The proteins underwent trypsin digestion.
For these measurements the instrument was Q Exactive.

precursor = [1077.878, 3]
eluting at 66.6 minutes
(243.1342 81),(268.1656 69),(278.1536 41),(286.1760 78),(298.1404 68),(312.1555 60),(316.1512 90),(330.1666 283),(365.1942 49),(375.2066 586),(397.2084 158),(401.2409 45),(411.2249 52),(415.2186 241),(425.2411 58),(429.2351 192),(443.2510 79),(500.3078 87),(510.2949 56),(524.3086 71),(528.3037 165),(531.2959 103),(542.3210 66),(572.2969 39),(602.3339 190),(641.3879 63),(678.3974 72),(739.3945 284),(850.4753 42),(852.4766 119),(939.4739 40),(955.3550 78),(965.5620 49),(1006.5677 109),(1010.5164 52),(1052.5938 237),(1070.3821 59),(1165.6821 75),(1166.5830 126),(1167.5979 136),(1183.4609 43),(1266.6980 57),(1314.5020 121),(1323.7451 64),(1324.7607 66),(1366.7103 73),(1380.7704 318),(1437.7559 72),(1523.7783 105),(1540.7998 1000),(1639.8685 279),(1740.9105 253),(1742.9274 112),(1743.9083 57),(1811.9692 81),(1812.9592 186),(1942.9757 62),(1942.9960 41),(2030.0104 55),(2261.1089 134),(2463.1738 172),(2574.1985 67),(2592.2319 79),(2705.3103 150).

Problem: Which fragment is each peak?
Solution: 243.1342: EI internal, 268.1656: b3-H2O, 278.1536: y2, 286.1760: b3, 298.1404: VSE-H2O internal, 312.1555: SEI-H2O internal, 316.1512: VSE internal, 330.1666: SEI internal, 365.1942: HAGV internal, 375.2066: y3, 397.2084: b4-H2O, 415.2186: b4, 429.2351: VSEI internal, 443.2510: SEIL internal, 500.3078: a5, 510.2949: b5-H2O, 528.3037: b5, 531.2959: y5, 602.3339: y6, 641.3879: b6, 739.3945: y7, 852.4766: y8, 965.5620: y9, 1010.5164: b10-H2O, 1052.5938: y10, 1165.6821: y11, 1323.7451: y13, 1380.7704: y14, 1523.7783: y15-NH3, 1540.7998: y15, 1639.8685: y16, 1740.9105: y17, 1811.9692: y18, 1942.9960: y19, 2030.0104: y20, 2261.1089: y23, 2574.1985: y26-NH3

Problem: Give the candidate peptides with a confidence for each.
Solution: VVSEILESNGSSSMATVC[+57.0215]GGTLSLLHAGVPMK - near certain, 99%

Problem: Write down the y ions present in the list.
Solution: y2, y3, y5, y6, y7, y8, y9, y10, y11, y13, y14, y15, y16, y17, y18, y19, y20 and y23.